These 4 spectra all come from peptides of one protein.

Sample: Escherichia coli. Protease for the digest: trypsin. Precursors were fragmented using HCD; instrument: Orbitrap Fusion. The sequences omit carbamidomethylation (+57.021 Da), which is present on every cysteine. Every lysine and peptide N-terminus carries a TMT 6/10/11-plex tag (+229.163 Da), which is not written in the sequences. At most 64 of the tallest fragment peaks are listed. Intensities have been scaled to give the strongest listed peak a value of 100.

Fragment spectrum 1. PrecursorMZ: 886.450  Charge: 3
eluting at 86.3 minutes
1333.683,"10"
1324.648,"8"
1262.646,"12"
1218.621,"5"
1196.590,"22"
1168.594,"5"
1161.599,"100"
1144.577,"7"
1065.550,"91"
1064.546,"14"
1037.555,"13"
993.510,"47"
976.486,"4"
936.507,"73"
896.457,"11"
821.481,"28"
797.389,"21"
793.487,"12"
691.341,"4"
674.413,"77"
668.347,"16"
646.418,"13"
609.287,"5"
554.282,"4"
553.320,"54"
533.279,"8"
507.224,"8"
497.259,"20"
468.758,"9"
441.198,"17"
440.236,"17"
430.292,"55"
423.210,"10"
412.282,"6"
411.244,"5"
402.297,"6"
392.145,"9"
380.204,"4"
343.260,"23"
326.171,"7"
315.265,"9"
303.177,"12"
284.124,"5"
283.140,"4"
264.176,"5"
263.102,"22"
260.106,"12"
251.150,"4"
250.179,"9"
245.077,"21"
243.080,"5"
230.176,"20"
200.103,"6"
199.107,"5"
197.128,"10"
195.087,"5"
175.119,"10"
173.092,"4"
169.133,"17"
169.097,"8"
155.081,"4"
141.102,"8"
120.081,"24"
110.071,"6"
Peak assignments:
* 175.12 = y1 +R
* 303.18 = y3 +GA
* 440.24 = y4 +H
* 553.32 = y5 +I
* 668.35 = y6 +D
* 797.39 = y7 +E
* 896.46 = y8 +V
* 993.51 = y9 +P
* 497.26 = y9^2
* 1064.55 = y10 +A
* 1161.60 = y11 +P
* 1262.65 = y12 +T
* 1333.68 = y13 +A
* 674.41 = b4
* 821.48 = b5 +F
* 936.51 = b6 +D
* 1065.55 = b7 +E
* 1196.59 = b8 +M
* 1324.65 = b9 +Q
* 423.21 = y4-NH3
* 976.49 = y9-NH3
* 1144.58 = y11-NH3
* 1037.56 = a7
* 1168.59 = a8
* 141.10 = PA-CO internal
* 155.08 = AT-H2O internal
* 169.10 = PA internal
* 169.13 = PV-CO internal
* 173.09 = AT internal
* 195.09 = HG internal
* 197.13 = PV internal
* 199.11 = TP internal
* 200.10 = QA internal
* 245.08 = DE internal
* 251.15 = IH internal
* 260.11 = MQ internal
* 263.10 = FD internal
* 326.17 = PVE internal
* 392.15 = FDE internal
* 441.20 = PVED internal
* 507.22 = PFFD internal
* 554.28 = PVEDI internal
* 609.29 = PAPVED internal
* 691.34 = PVEDIH internal
* 110.07 = H immonium
* 120.08 = F immonium
Candidate: LSPFFDEMQATPAPVEDIHGAR, very strong

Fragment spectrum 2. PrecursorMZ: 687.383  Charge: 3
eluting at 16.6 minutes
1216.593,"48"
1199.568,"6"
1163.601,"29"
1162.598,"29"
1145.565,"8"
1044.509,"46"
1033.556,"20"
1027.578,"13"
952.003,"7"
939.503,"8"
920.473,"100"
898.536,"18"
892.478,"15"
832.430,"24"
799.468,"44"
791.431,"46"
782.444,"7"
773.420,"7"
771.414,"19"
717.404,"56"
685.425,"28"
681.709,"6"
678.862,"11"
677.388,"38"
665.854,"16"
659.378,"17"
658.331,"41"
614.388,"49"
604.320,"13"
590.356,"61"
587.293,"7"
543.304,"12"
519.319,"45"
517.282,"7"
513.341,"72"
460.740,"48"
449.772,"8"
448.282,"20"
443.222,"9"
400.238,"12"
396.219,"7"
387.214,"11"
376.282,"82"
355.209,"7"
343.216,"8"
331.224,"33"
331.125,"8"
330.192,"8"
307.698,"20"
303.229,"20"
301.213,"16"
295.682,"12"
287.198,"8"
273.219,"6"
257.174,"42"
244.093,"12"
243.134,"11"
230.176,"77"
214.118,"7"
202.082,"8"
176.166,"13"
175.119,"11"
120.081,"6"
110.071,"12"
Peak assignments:
* 376.28 = y1 +K
* 513.34 = y2 +H
* 257.17 = y2^2
* 614.39 = y3 +T
* 307.70 = y3^2
* 685.43 = y4 +A
* 343.22 = y4^2
* 799.47 = y5 +N
* 400.24 = y5^2
* 898.54 = y6 +V
* 449.77 = y6^2
* 1027.58 = y7 +E
* 771.41 = y12^2
* 301.21 = b1 +A
* 448.28 = b2 +F
* 519.32 = b3 +A
* 590.36 = b4 +A
* 677.39 = b5 +S
* 791.43 = b6 +N
* 920.47 = b7 +E
* 1033.56 = b8 +L
* 1162.60 = b9 +E
* 782.44 = y5-NH3
* 659.38 = b5-H2O
* 773.42 = b6-H2O
* 1145.57 = b9-NH3
* 273.22 = a1
* 892.48 = a7
* 681.71 = precursor-NH3^3
* 202.08 = SN internal
* 214.12 = VN internal
* 243.13 = EL internal
* 244.09 = NE internal
* 110.07 = H immonium
* 120.08 = F immonium
* 1163.60 = b9 M+1
Candidate: AFAASNELEVNATHK, very strong

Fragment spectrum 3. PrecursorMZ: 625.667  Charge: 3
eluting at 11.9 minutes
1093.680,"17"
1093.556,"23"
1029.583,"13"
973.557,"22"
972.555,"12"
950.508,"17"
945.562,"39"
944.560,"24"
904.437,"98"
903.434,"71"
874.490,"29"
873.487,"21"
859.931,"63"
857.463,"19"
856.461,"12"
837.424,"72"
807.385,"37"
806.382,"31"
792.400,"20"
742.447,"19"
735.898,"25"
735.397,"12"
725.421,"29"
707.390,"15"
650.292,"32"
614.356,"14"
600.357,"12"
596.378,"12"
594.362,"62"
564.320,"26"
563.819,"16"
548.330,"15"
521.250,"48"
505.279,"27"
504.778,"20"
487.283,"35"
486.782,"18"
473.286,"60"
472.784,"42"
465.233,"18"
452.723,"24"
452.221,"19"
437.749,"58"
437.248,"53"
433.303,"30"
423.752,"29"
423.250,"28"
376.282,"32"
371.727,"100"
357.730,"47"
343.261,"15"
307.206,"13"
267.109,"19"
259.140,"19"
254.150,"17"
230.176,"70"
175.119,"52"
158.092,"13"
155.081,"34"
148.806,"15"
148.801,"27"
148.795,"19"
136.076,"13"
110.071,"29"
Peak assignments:
* 175.12 = y1 +R
* 521.25 = y5
* 650.29 = y6 +E
* 806.38 = y8 +GV
* 903.43 = y9 +P
* 452.22 = y9^2
* 343.26 = b1 +I
* 307.21 = b3^2 +RN
* 742.45 = b4 +E
* 371.73 = b4^2
* 873.49 = b5 +M
* 437.25 = b5^2
* 972.56 = b6 +V
* 486.78 = b6^2
* 563.82 = b8^2 +PG
* 158.09 = y1-NH3
* 259.14 = y2-NH3
* 596.38 = b3-NH3
* 725.42 = b4-NH3
* 856.46 = b5-NH3
* 944.56 = a6
* 254.15 = VPG internal
* 437.75 = b5^2 M+1
Candidate: IRNEMVPGVEGGMTR, very strong

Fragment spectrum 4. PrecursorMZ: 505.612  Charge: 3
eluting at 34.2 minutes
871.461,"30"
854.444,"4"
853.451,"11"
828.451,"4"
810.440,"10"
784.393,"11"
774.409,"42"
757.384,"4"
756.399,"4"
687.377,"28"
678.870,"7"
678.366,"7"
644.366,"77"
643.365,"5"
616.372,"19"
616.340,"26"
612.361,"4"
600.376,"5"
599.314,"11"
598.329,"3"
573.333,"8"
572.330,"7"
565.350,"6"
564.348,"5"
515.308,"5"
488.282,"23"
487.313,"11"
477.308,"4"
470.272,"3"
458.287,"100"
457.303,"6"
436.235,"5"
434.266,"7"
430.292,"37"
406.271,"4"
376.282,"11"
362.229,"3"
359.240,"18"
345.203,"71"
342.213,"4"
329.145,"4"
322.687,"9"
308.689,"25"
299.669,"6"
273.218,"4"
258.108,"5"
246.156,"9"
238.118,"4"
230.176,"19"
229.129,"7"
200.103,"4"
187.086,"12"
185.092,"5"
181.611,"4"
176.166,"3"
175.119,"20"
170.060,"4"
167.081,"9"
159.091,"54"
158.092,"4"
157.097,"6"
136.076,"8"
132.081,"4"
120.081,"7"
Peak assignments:
* 175.12 = y1 +R
* 246.16 = y2 +A
* 359.24 = y3 +I
* 488.28 = y4 +E
* 616.34 = y5 +Q
* 687.38 = y6 +A
* 774.41 = y7 +S
* 871.46 = y8 +P
* 436.24 = y8^2
* 644.37 = b3 +DIW
* 828.45 = b5 +PS
* 158.09 = y1-NH3
* 229.13 = y2-NH3
* 342.21 = y3-NH3
* 470.27 = y4-H2O
* 598.33 = y5-H2O
* 599.31 = y5-NH3
* 299.67 = y5-H2O^2
* 756.40 = y7-H2O
* 757.38 = y7-NH3
* 853.45 = y8-H2O
* 854.44 = y8-NH3
* 810.44 = b5-H2O
* 157.10 = PS-CO internal
* 167.08 = PS-H2O internal
* 185.09 = PS internal
* 200.10 = AQ internal
* 258.11 = QE internal
* 329.15 = AQE internal
* 159.09 = W immonium
Candidate: DIWPSAQEIAR, very strong

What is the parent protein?
Aconitate hydratase A (acnA, P25516).

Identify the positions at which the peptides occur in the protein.
AFAASNELEVNATHK (392-406), DIWPSAQEIAR (586-596), LSPFFDEMQATPAPVEDIHGAR (642-663), IRNEMVPGVEGGMTR (726-740).

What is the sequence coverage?
They account for 63 of the protein's 891 residues (7%).